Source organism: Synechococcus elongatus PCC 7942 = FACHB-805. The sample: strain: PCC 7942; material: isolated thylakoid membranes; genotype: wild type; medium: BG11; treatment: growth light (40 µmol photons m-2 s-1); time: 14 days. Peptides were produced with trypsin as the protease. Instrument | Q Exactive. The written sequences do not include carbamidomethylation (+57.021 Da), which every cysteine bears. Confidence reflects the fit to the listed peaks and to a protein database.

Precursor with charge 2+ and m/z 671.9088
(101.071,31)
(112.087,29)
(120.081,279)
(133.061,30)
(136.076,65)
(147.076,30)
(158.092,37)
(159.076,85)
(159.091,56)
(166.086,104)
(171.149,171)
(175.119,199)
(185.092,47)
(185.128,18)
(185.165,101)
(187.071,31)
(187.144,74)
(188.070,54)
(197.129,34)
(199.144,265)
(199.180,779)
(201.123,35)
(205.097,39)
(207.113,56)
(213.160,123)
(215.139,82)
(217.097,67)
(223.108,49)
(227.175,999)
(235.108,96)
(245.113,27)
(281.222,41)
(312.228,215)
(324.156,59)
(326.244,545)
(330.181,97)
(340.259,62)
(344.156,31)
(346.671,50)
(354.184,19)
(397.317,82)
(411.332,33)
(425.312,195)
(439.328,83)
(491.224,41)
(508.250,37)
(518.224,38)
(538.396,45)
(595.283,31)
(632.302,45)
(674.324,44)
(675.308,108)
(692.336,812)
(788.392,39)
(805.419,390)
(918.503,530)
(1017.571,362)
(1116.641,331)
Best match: LIVVILPSFGER - 0.99
Modified residues: none | Chemical formula: C64H107N15O16 | Error: +0.8 ppm | Intensity explained: 87% | Bonds covered: 8 of 11 | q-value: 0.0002 | Precursor neutral mass: 1341.803 Da | Residues the ladder does not order: F9-E11
Annotated peaks: 227.175 b2, 692.336 y6, 199.180 a2, 326.244 b3, 918.503 y8, 805.419 y7, 1017.571 y9, 1116.641 y10, 120.081 Imm-F, 199.144 int(VV), 312.228 int(IVV), 175.119 y1, 425.312 b4, 171.149 int(VV-28), 213.160 int(IV), 675.308 y6-17, 185.165 int(IV-28), 235.108 int(SF), 159.076 int(GE-28), 397.317 a4, 217.097 int(SF-18), 207.113 int(SF-28), 346.671 y6(2+), 185.092 int(PS), 538.396 b5, 674.324 y6-18, 491.224 y4-17, 205.097 int(FG), 788.392 y7-17, 518.224 int(PSFGE), 158.092 y1-17, 508.250 y4, 344.156 y3-17, 595.283 y5, 187.071 int(GE), 112.087 Imm-R-17